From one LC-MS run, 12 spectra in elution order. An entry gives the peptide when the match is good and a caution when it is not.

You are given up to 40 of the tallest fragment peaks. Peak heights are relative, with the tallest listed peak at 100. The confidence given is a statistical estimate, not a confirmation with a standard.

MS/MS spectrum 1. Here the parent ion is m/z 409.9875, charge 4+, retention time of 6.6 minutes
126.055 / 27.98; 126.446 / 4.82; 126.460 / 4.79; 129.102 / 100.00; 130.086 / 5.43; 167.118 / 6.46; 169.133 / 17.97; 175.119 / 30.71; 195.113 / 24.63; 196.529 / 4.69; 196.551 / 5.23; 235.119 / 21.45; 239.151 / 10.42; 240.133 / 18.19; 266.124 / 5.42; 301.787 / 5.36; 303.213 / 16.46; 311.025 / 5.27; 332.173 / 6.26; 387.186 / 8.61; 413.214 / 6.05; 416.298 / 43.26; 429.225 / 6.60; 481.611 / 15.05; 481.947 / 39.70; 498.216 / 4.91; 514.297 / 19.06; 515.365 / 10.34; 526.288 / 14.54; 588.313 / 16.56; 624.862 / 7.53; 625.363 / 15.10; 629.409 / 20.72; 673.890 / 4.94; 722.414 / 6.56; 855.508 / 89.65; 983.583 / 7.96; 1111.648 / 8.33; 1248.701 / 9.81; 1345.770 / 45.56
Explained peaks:
ion	m/z
y1 +R	175.12
y2 +K	303.21
y3 +L	416.30
y4 +V	515.37
y5 +N	629.41
y7 +PE	855.51
y9 +QK	1111.65
y10++ +H	624.86
y11 +P	1345.77
y12+++ +P	481.61
b2 +PP	195.11
a2	167.12
int. PH	235.12
int. HQ	266.12
int. PPH	332.17
int. PPPH	429.23
Top candidate: PPPPHQKPENVLKR (99%)
Elemental formula: C74H121N23O19; Calculated mass: 1635.9209 Da; Bonds covered: 10 of 13; Stretches of unproven order: Q6-K7, P8-E9

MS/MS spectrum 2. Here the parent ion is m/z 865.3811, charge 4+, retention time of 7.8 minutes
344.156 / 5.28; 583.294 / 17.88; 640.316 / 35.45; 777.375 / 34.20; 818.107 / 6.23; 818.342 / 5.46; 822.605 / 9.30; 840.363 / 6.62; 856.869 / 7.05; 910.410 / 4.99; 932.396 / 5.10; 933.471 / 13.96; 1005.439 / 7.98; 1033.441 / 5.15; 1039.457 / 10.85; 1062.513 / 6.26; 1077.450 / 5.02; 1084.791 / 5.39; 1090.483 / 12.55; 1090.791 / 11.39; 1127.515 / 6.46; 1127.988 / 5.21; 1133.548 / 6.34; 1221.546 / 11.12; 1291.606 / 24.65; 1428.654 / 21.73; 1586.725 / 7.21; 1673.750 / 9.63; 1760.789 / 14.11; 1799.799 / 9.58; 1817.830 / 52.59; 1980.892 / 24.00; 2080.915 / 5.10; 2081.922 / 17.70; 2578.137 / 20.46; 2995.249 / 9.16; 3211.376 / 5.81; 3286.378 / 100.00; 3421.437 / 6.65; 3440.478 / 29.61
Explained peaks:
ion	m/z
y5	583.29
y6 +G	640.32
y7 +H	777.38
y9 +GV	933.47
y10 +E	1062.51
y11 +A	1133.55
y13 +GT	1291.61
y14 +H	1428.65
y16 +GT	1586.73
y17 +S	1673.75
y18 +S	1760.79
y19 +G	1817.83
y20 +Y	1980.89
y21 +T	2081.92
y23++ +GN[Deamidated]	1127.52
y25++ +ST	1221.55
y30+++	1005.44
y33 +GNT	3286.38
b4	344.16
y19-H2O	1799.80
y22-NH3++	1090.48
y32-H2O	3211.38
Top candidate: TAGNTGYNTHSTGN[Deamidated]TYGSSGTHGTAEGVHGPHSSR (65%); TAGNTGYN[Deamidated]THSTGNTYGSSGTHGTAEGVHGPHSSR (20%)
Same sequence; the site is what is uncertain.

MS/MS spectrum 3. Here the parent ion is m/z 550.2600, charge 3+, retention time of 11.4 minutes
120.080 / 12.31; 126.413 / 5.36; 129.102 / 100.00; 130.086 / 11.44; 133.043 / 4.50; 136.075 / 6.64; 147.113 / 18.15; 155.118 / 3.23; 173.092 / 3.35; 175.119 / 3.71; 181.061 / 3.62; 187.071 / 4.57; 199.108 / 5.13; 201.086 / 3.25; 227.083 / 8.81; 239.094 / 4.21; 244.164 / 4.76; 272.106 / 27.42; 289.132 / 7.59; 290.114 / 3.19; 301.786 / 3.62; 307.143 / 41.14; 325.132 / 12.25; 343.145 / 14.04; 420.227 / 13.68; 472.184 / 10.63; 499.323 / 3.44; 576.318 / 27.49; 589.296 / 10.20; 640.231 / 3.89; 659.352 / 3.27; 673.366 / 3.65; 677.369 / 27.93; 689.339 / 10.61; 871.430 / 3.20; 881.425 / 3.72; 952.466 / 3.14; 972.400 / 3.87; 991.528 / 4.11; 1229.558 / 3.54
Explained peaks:
ion	m/z
y1 +K	147.11
y2 +C[Carbamidomethyl]	307.14
y3 +I	420.23
y5 +GV	576.32
y6 +T	677.37
y9 +GEK	991.53
y11++ +GE	589.30
y13++ +AE	689.34
b2 +C[Pyro-carbamidomethyl]K	272.11
b3 +A	343.15
b4 +E	472.18
b9	972.40
b12 +TGV	1229.56
y1-H2O	129.10
y1-NH3	130.09
y2-H2O	289.13
y2-NH3	290.11
y6-H2O	659.35
b3-H2O	325.13
b6-H2O	640.23
int. AE-CO	173.09
int. EG	187.07
int. AE	201.09
C(cam) immonium	133.04
Top candidate: C[Pyro-carbamidomethyl]KAEGEGEKTGVIC[Carbamidomethyl]K (75%)

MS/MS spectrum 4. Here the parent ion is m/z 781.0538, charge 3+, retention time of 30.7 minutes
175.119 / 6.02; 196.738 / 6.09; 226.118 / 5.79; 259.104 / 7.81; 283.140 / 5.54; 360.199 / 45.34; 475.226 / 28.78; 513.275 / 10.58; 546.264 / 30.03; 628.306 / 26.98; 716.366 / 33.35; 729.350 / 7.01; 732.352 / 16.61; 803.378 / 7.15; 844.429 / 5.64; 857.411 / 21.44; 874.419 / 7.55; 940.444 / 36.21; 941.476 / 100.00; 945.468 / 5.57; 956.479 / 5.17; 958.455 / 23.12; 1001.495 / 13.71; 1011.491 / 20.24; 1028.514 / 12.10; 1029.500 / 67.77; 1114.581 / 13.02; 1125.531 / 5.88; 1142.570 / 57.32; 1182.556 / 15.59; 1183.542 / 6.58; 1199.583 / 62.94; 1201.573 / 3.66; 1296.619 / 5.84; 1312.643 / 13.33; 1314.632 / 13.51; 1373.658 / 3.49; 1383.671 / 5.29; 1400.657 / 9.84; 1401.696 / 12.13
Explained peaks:
ion	m/z
y1 +R	175.12
y3 +GQ	360.20
y4 +N[Deamidated]	475.23
y5 +A	546.26
y7 +GL	716.37
y8 +Q	844.43
y9 +P	941.48
y10 +S	1028.51
y13 +IGN	1312.64
y14 +A	1383.67
b4	513.28
b5 +D	628.31
b6 +T	729.35
b7 +Q	857.41
b8 +T	958.46
b9 +A	1029.50
b10 +I	1142.57
b11 +G	1199.58
b13 +NS	1400.66
y11-NH3	1125.53
b8-H2O	940.44
b9-H2O	1011.49
b11-NH3	1182.56
b12-NH3	1296.62
a9	1001.50
a10	1114.58
int. PQ	226.12
int. GNS	259.10
int. PQG	283.14
Top candidate: RQEVDTQTAIGNSPQGLAN[Deamidated]GQR (99%)
Elemental formula: C94H157N33O37; Calculated mass: 2340.1418 Da; Bonds covered: 16 of 21; Stretches of unproven order: R1-V4, G16-L17, G20-Q21

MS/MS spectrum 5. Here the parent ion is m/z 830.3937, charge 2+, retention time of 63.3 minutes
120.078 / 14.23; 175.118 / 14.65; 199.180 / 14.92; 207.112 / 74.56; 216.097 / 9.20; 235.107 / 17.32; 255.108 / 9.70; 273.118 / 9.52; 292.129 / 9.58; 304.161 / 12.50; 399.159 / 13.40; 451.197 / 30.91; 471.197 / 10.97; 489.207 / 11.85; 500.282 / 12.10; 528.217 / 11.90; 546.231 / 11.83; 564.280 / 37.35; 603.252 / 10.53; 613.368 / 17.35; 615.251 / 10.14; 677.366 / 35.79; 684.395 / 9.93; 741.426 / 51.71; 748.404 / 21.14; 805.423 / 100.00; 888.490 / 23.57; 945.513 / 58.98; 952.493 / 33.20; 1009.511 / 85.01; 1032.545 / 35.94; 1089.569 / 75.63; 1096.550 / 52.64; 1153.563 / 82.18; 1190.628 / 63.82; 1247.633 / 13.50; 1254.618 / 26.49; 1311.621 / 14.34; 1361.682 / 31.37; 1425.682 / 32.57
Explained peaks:
ion	m/z
y1 +R	175.12
y2 +E	304.16
y3 +M[Oxidation]	451.20
y4 +L	564.28
y5 +L	677.37
y6 +A	748.40
y7 +G	805.42
y8 +F	952.49
y9 +G	1009.51
y10 +S	1096.55
y11 +G	1153.56
y12 +T	1254.62
y13 +G	1311.62
y15 +GG	1425.68
b2 +SF	235.11
b3 +G	292.13
y4-CH4SO	500.28
y5-CH4SO	613.37
y7-CH4SO	741.43
y8-CH4SO	888.49
y9-CH4SO	945.51
y10-CH4SO	1032.55
y11-CH4SO	1089.57
y13-CH4SO	1247.63
y15-CH4SO	1361.68
b6-H2O	489.21
b7-H2O	546.23
a2	207.11
int. GGT	216.10
int. GGGT	273.12
F immonium	120.08
Top candidate: SFGGGTGSGFGALLM[Oxidation]ER (99%)
Elemental formula: C71H110N20O24S; Calculated mass: 1658.7723 Da; Bonds covered: 15 of 16; Stretches of unproven order: S1-F2

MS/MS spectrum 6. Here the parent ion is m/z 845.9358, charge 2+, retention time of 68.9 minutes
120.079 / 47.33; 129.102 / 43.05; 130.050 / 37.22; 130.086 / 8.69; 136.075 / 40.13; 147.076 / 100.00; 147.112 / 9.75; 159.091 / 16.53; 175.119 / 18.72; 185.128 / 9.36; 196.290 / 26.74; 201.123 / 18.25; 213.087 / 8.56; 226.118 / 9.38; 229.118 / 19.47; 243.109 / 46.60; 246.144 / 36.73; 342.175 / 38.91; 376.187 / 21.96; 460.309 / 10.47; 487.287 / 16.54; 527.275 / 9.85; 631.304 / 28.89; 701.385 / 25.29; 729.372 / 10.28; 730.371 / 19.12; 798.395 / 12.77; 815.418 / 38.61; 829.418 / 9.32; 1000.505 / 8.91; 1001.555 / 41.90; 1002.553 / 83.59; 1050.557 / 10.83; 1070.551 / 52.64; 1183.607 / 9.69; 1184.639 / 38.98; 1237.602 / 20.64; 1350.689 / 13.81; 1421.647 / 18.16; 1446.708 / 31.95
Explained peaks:
ion	m/z
y1 +Q	147.08
y2 +V	246.14
b5	487.29
b7 +DV	701.39
b8 +N	815.42
b11 +PSA	1070.55
y1-NH3	130.05
y2-NH3	229.12
b8-NH3	798.40
int. LFD	376.19
F immonium	120.08
Top candidate: KTTGVDVNPSALFDVQ (90%)
Elemental formula: C74H119N19O26; Calculated mass: 1689.8574 Da; Bonds covered: 6 of 15; Stretches of unproven order: K1-V5, D6-V7, P9-A11, L12-D14

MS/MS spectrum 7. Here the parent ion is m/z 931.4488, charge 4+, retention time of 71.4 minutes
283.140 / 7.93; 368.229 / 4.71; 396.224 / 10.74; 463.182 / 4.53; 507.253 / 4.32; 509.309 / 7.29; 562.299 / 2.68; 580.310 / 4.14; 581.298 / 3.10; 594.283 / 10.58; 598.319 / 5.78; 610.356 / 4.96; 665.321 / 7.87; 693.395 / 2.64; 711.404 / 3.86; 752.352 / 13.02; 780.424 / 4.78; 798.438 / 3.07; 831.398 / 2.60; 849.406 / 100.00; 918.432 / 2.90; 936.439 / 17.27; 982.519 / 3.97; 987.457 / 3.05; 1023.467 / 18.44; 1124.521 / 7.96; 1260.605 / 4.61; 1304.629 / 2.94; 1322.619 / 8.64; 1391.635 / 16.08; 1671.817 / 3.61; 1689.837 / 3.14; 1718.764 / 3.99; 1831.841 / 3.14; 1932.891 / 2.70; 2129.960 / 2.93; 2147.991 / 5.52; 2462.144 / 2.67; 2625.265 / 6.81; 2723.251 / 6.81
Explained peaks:
ion	m/z
y5	507.25
y6 +S	594.28
y7 +A	665.32
y8 +S	752.35
y9 +P	849.41
y10 +S	936.44
y11 +S	1023.47
y12 +T	1124.52
y14 +PT	1322.62
y17 +TKS[Phospho]	1718.76
y18 +L	1831.84
y19 +T	1932.89
y21 +TN	2147.99
y26	2723.25
b6	598.32
b7 +I	711.40
y9-H2O	831.40
y10-H2O	918.43
y15-H3PO4	1391.64
y21-H2O	2129.96
y26-H3PO4	2625.27
b6-H2O	580.31
b6-NH3	581.30
b7-H2O	693.40
b10-H2O	982.52
int. PAN	283.14
int. PANI	396.22
int. PYSD	463.18
int. PANII	509.31
int. PANIIT	610.36
Top candidate: TTPANIITSTPYSDLTNTLTKS[Phospho]PTTSSPSASSSSAR (85%)
Elemental formula: C152H253N42O64P; Calculated mass: 3721.7571 Da; Bonds covered: 16 of 35; Stretches of unproven order: T1-I6, T8-T10, P11-L15, T16-N17, T20-S22, P23-T24, S32-R36

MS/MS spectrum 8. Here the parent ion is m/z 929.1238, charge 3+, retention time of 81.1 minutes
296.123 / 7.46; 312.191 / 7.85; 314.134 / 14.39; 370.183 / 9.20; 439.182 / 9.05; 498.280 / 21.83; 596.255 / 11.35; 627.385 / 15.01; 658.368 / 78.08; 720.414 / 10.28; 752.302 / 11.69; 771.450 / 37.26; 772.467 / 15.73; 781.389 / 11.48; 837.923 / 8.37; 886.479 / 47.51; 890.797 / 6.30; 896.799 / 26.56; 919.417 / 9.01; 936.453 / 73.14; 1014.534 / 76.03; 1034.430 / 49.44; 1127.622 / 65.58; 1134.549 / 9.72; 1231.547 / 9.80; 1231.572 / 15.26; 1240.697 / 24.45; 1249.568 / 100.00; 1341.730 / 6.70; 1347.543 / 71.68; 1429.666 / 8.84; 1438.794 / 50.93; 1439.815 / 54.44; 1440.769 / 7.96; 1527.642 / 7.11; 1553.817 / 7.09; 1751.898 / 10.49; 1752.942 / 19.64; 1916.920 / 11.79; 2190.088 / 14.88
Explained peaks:
ion	m/z
y5	658.37
y6 +I	771.45
y7 +D	886.48
y8 +Q	1014.53
y9 +L	1127.62
y10 +L	1240.70
y11 +T	1341.73
y12 +P	1438.79
y13 +D	1553.82
y15 +PT	1751.90
y19	2190.09
b5	596.26
b8 +PPE	919.42
b9 +D	1034.43
b12 +PTD	1347.54
b22++	1249.57
b4-H3PO4	370.18
b5-H3PO4	498.28
b9-H3PO4	936.45
b11-H3PO4	1134.55
b14-H2O	1527.64
b18-H3PO4	1916.92
int. DPT-H2O	296.12
int. PTL	312.19
int. DPT	314.13
int. PPED	439.18
Top candidate: RGSS[Phospho]KPPEDPTDPTLLQDIPSWLR (45%); RGS[Phospho]SKPPEDPTDPTLLQDIPSWLR (40%)
Same sequence; the site is what is uncertain.

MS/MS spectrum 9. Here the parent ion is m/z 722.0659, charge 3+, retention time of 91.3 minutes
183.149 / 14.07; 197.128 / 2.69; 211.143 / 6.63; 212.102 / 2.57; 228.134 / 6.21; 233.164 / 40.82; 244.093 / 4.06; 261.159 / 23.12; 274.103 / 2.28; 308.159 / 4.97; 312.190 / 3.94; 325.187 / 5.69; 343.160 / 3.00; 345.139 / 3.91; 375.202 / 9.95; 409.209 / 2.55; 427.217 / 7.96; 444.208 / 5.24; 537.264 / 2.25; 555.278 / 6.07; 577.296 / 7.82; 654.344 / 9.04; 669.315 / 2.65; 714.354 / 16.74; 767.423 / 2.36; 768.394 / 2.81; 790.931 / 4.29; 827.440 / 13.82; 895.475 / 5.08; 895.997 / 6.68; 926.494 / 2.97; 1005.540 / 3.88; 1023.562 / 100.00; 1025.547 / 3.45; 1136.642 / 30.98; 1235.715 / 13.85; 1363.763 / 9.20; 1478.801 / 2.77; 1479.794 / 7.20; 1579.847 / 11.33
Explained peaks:
ion	m/z
y5	577.30
y6 +H	714.35
y7 +L	827.44
y9 +PV	1023.56
y10 +L	1136.64
y11 +V	1235.72
y13 +GA	1363.76
y14 +D	1478.80
y15 +T	1579.85
b2 +FL	261.16
b3 +N	375.20
a2	233.16
int. PI-CO	183.15
int. PV	197.13
int. PI	211.14
int. NP	212.10
int. LN	228.13
int. DGA	244.09
int. TDG	274.10
int. PIT	312.19
int. LNP	325.19
int. DGAV	343.16
int. TDGA	345.14
int. PITD	427.22
int. PITDGA	555.28
Top candidate: FLNPITDGAVLPVLHLN[Ammonia-loss]GYK (70%)

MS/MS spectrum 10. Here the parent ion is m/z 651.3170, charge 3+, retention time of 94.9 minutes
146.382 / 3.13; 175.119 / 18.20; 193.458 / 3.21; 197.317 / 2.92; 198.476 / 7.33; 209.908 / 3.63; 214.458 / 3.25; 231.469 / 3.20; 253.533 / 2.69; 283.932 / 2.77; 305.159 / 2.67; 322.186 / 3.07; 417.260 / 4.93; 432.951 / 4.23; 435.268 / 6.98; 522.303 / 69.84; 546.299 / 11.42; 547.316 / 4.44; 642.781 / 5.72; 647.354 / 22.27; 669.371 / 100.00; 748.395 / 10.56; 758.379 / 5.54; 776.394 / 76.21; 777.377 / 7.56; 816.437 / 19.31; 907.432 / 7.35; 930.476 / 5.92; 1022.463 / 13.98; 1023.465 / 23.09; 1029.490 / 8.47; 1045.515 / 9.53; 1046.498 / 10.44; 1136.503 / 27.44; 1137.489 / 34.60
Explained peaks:
ion	m/z
y1 +R	175.12
y2 +F	322.19
y3 +L	435.27
y4 +S	522.30
y5 +F	669.37
y6 +F	816.44
y7 +N	930.48
y8 +D	1045.52
b4	546.30
b6 +TE	776.39
b7 +M	907.43
b8 +D	1022.46
b9 +N	1136.50
y2-NH3	305.16
y3-H2O	417.26
b6-H2O	758.38
Top candidate: [Formyl]-KLFETEMDNFFSLFR (85%)
Elemental formula: C91H130N20O26S; Calculated mass: 1950.9186 Da; Bonds covered: 10 of 14; Stretches of unproven order: K1-E4, T5-E6

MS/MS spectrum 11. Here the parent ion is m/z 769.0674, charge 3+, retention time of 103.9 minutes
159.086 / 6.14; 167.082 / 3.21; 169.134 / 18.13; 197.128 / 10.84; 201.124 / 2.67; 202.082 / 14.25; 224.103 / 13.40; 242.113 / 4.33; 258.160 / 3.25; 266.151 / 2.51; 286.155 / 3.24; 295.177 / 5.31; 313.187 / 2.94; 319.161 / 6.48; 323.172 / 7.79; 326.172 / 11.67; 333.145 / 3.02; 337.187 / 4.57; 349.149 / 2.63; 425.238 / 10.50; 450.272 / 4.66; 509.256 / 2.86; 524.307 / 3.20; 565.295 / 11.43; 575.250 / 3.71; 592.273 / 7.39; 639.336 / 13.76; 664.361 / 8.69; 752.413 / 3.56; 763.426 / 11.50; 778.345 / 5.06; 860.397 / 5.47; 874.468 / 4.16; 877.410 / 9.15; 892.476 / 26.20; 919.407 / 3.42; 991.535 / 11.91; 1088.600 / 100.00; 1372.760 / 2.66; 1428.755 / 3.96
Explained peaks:
ion	m/z
y2 +W[Trp->Kynurenin]K	337.19
y3 +L	450.27
y4 +D	565.30
y5 +V	664.36
y6 +V	763.43
y7 +E	892.48
y8 +V	991.54
y9 +P	1088.60
y13	1428.76
b2 +SN	202.08
b3 +F	349.15
b6 +SGV	592.27
b7 +W	778.35
b8 +V	877.41
y7-H2O	874.47
b6-NH3	575.25
b8-NH3	860.40
int. VP-CO	169.13
int. VP	197.13
int. GPS-H2O	224.10
int. GPS	242.11
int. VW-CO	258.16
int. VW	286.16
int. PVE	326.17
int. VPVE	425.24
int. PVEVV	524.31
int. PVEVVD	639.34
Top candidate: SNFSGVWVGPSVPVEVVDLW[Trp->Kynurenin]K (90%)
Elemental formula: C108H161N25O31; Calculated mass: 2304.1790 Da; Bonds covered: 13 of 20; Stretches of unproven order: S1-N2, S4-V6, G9-V12, W20-K21

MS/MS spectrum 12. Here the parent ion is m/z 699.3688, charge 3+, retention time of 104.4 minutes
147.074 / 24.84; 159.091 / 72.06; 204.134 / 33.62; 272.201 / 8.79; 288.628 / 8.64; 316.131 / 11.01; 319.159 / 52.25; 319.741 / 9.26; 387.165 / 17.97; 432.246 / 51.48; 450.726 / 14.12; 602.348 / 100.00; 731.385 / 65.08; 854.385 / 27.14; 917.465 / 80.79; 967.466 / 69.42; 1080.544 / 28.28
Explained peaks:
ion	m/z
y2 +GK	204.13
y3 +N[Deamidated]	319.16
y4 +I	432.25
y6 +AV	602.35
y7 +E	731.39
y8 +W	917.47
b8	854.39
b9 +L	967.47
b10 +L	1080.54
y8-NH3++	450.73
int. WEA	387.17
W immonium	159.09
Top candidate: LGPINDDELLVWEAVIN[Deamidated]GK (99%)
Elemental formula: C95H150N22O31; Calculated mass: 2095.0837 Da; Bonds covered: 9 of 18; Stretches of unproven order: L1-E8, A14-V15, G18-K19

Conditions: The sample under study is from Sordaria macrospora. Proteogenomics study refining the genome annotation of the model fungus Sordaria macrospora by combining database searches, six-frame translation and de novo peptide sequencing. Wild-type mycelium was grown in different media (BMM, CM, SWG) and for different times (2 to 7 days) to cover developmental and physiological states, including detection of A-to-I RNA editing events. Sample details: strain: R19027 (wild type); genotype: wild type; genome: PRJNA391581; material: mycelium; time: 7 days; medium: BMM liquid medium; method: trypsin digestion, pH 8. Proteins were digested with trypsin.